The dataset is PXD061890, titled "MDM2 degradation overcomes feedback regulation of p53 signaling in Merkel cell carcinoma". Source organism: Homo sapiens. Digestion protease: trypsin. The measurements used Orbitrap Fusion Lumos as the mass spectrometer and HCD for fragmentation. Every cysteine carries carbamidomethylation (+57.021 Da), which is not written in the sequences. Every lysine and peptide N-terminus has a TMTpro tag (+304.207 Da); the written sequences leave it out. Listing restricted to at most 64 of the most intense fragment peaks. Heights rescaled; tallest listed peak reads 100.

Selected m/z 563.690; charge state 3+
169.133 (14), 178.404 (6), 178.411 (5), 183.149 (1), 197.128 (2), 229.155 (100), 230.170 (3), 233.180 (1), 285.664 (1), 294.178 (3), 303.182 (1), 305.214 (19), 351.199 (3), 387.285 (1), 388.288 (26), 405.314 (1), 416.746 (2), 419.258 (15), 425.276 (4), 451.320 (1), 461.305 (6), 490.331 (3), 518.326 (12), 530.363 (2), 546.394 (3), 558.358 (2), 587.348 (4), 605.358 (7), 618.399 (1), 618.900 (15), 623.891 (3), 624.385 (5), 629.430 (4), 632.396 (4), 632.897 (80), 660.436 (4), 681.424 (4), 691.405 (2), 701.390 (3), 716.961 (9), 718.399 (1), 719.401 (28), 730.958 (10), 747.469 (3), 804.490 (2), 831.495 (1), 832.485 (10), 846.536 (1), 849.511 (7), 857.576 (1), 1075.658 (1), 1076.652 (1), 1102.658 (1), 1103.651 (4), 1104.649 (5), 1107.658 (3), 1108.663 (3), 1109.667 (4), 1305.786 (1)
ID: NVSNLKPVPL (prob. 99%)
Modified residues: only the fixed ones
Elemental formula: C65[13C]14H135N15[15N]4O20
Calculated monoisotopic mass: 1688.0482 Da
From protein: Saccharopine dehydrogenase-like oxidoreductase (SCCPDH, Q8NBX0)
Organism: Homo sapiens
Order not shown by the fragments: P9-L10
Peak identities: {"int. PV-CO": 169.133, "int. PV": 197.128, "y2": 229.155, "cleaved tag": 305.214, "b1": 419.258, "y4": 425.276, "a2": 490.331, "b2": 518.326, "int. KP": 530.363, "int. LK": 546.394, "b3-H2O": 587.348, "b3": 605.358, "b6-H2O^2": 623.891, "b6-NH3^2": 624.385, "int. KPV": 629.430, "b6^2": 632.897, "int. NLK": 660.436, "b7^2": 681.424, "a4": 691.405, "b4-H2O": 701.390, "b4": 719.401, "b8^2": 730.958, "int. SNLK": 747.469, "a5": 804.490, "b5": 832.485, "y5": 857.576}